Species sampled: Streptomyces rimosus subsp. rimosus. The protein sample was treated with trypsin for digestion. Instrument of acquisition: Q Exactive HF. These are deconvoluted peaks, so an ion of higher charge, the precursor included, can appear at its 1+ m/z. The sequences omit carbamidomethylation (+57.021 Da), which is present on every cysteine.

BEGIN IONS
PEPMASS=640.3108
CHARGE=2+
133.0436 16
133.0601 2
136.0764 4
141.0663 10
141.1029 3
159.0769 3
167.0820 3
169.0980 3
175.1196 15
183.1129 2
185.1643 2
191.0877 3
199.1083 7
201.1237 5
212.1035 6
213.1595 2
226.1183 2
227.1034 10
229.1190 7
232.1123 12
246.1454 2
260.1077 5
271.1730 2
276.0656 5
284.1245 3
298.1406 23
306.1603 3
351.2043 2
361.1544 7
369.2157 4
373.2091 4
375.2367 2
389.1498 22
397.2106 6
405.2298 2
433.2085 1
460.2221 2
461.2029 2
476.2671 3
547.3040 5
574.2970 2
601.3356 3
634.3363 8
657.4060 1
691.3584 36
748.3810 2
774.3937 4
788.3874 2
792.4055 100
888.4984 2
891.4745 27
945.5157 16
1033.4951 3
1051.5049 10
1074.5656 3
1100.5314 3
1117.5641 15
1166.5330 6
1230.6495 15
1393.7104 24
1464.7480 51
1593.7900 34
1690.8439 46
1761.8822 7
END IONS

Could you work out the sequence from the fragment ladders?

Precursor m/z 640.3108 at 2+ works out to 1278.607 Da neutral mass.

The y ladder begins at 19.018 (water plus a proton) and is read from the C-terminus:
y1 175.1196: +156.1018 = R
y2 306.1603: +131.0407 = M
y3 405.2298: +99.0695 = V
y4 476.2671: +71.0373 = A
y5 547.3040: +71.0369 = A
y6 634.3363: +87.0323 = S
y7 691.3584: +57.0221 = G
y8 792.4055: +101.0471 = T
y9 891.4745: +99.0690 = V
y10 1051.5049: +160.0304 = C(+57.02)
y11 1166.5330: +115.0281 = D
Between the last y ion and the whole peptide (MH+): 113.08 = L/I

b ladder (N-terminus first), start = proton (1.007):
b2 229.1190: +228.1117 = a gap, perhaps D + L/I, or E + V, or M + P
b3 389.1498: +160.0308 = C(+57.02)

The assignment is LDCVTGSAAVMR, and calculation gives its mass as 1278.606 Da. These steps cannot tell L from I.

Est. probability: 99%
Fragment annotation:
immonium C(cam) 133.0436
internal TG-H2O 141.0663
internal TG 159.0769
y1 175.1196
a2 201.1237
b2 229.1190
internal CV-CO 232.1123
internal CV 260.1077
internal DC 276.0656
y2 306.1603
a3 361.1544
b3 389.1498
y3 405.2298
y4 476.2671
y5 547.3040
y6 634.3363
y7 691.3584
y8-H2O 774.3937
y8 792.4055
y9 891.4745
y10-H2O 1033.4951
y10 1051.5049
y11 1166.5330